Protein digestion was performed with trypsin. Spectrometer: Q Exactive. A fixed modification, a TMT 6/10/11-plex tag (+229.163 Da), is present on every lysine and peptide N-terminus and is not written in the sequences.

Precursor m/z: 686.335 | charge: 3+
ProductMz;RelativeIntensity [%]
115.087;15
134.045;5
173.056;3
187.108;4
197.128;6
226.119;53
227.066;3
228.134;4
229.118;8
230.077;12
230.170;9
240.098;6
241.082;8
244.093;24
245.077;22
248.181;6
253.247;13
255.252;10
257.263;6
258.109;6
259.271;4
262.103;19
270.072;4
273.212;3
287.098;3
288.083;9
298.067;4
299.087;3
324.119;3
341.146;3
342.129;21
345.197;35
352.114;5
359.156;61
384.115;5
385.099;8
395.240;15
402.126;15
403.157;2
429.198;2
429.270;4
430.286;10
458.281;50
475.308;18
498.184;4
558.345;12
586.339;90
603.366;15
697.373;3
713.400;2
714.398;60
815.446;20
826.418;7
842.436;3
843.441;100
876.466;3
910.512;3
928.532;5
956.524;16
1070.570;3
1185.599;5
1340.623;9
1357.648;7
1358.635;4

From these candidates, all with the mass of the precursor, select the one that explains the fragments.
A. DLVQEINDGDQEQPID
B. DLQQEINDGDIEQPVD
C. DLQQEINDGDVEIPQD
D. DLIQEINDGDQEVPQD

Which one? C, DLQQEINDGDVEIPQD. b and y ion matches: 3 for A, 10 for B, 12 for C and 5 for D.

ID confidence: 99%
Annotated peaks:
134.045: y1
173.056: internal DG
226.119: internal PQ
228.134: internal IN
229.118: internal VE
230.077: internal ND
230.170: whole tag
240.098: internal QE-H2O
244.093: y2-H2O
245.077: y2-NH3
258.109: internal QE
262.103: y2
287.098: internal NDG
288.083: internal DGD
341.146: y3-H2O
342.129: y3-NH3
345.197: b1
359.156: y3
402.126: internal NDGD
430.286: a2
458.281: b2
558.345: a3
586.339: b3
697.373: b4-NH3
714.398: b4
815.446: a5
826.418: b5-NH3
843.441: b5
928.532: a6
956.524: b6
1070.570: b7
1185.599: b8
1340.623: b10-NH3
1357.648: b10